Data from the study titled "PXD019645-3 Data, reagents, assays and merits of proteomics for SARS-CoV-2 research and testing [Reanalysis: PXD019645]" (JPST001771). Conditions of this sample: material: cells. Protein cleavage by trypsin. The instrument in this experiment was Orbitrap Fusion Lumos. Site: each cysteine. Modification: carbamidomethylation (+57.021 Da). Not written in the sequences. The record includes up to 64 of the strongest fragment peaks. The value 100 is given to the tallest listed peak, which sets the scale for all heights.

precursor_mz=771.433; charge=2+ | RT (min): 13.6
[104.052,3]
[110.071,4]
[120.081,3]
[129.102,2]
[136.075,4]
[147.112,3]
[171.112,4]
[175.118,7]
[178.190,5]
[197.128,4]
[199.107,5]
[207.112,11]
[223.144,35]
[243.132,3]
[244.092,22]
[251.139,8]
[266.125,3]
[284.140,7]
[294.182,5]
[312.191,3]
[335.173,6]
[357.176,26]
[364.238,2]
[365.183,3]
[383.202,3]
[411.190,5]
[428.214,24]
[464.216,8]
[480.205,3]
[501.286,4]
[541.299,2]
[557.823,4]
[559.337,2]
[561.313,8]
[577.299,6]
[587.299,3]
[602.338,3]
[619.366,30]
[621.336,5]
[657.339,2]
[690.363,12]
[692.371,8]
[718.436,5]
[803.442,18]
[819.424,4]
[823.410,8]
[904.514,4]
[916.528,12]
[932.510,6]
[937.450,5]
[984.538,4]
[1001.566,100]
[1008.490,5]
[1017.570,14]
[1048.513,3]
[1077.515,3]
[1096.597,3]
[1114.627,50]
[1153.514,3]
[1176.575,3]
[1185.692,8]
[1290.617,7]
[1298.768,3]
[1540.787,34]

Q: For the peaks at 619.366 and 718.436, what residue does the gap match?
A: The separation is 99.070, consistent with valine (V) at residue mass 99.068.

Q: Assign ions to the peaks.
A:
y1 +R: 175.118
y5: 619.366
y6 +V: 718.436
y7 +W: 904.514
y8 +P: 1001.566
y8^2+: 501.286
y9^2+ +L: 557.823
y10 +A: 1185.692
y11 +L: 1298.768
b2 +DQ: 244.092
b3 +L: 357.176
b4 +A: 428.214
b5 +L: 541.299
y5-NH3: 602.338
y8-NH3: 984.538
b4-NH3: 411.190
internal-VP: 197.128
internal-PW: 284.140
internal-VPP: 294.182
imm. H: 110.071

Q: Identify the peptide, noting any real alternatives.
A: DQLALPWVPPHLR, 0.99

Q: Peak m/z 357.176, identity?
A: Assignment for m/z 357.176: b3, i.e. the first 3 residues (DQL), charge 1+.

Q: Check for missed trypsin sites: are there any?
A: There are none.

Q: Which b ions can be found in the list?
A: b2, b3, b4 and b5.

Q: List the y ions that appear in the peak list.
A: y1, y5, y6, y7, y8, y9, y10 and y11.